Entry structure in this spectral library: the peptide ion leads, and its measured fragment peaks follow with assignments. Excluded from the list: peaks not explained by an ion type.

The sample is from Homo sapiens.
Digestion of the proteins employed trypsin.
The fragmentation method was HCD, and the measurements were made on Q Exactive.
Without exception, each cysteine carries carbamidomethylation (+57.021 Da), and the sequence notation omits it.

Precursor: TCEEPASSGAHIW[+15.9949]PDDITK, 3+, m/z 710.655
[1140.567, 19] y9
[1003.508, 19] y8
[890.429, 42] y7
[872.416, 16] y7-H2O
[805.898, 20] y15^2
[688.353, 78] y6
[570.795, 15] y9^2
[476.273, 16] y4
[441.201, 18] int PDDI
[391.128, 26] b3
[328.113, 48] int PDD
[262.086, 100] b2
[256.129, 15] int PAS
[248.160, 46] y2
[234.091, 14] a2
How sure: 0.90